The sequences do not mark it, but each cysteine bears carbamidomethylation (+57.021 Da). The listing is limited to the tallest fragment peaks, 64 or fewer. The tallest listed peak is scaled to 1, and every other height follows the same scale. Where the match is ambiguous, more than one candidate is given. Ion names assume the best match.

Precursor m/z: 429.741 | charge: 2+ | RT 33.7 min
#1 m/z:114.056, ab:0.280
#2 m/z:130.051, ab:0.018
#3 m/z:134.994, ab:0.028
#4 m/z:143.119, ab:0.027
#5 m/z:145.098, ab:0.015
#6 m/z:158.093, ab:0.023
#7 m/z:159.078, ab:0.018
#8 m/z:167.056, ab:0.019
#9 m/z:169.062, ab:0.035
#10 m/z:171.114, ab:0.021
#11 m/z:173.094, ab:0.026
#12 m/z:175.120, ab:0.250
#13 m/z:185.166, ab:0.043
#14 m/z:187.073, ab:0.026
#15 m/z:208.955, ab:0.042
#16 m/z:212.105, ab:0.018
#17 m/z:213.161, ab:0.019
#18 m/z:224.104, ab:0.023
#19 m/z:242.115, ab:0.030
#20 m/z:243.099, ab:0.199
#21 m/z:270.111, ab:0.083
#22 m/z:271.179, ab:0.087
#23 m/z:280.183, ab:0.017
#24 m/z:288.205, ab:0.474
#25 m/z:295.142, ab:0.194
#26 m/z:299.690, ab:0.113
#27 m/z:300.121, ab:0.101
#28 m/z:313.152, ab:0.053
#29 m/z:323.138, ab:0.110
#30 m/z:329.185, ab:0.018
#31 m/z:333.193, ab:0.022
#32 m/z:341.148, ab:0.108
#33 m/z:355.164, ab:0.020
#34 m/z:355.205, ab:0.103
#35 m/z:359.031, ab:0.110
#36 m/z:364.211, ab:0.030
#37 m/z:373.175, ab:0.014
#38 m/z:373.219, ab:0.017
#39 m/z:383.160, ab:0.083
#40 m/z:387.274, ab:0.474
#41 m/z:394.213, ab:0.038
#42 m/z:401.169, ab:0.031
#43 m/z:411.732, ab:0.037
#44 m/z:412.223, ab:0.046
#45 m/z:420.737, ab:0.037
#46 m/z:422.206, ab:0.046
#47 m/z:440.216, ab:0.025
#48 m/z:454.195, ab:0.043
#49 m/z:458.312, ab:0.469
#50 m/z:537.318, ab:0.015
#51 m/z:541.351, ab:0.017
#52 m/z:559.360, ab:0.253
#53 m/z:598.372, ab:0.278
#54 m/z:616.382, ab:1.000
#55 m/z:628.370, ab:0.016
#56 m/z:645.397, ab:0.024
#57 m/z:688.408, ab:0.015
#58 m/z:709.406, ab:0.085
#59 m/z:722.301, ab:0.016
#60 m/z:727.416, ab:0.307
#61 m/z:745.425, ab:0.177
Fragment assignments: 175.120 y1 +R; 288.205 y2 +L; 387.274 y3 +V; 458.312 y4 +A; 559.360 y5 +T; 280.183 y5++; 616.382 y6 +G; 745.425 y7 +E; 373.219 y7++; 114.056 b1 +(ac)-A; 243.099 b2 +E; 300.121 b3 +G; 401.169 b4 +T; 158.093 y1-NH3; 271.179 y2-NH3; 541.351 y5-H2O; 598.372 y6-H2O; 299.690 y6-H2O++; 727.416 y7-H2O; 364.211 y7-H2O++; 383.160 b4-H2O; 454.195 b5-H2O; 373.175 a4; 420.737 p-H2O++; 143.119 internal AV-CO; 145.098 internal TA-CO; 159.078 internal GT; 169.062 internal EG-H2O; 171.114 internal AV; 173.094 internal TA; 185.166 internal VL-CO; 187.073 internal EG; 213.161 internal VL; 329.185 internal GTAV
Plausible peptides:
1) (ac)-AEGTAVLR (confidence 0.99)
Calculated monoisotopic mass: 857.4607 Da; Protein match: MOB-like protein phocein (MOB4, Q9Y3A3); Species: Homo sapiens

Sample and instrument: organism=Homo sapiens. Fragmentation by HCD.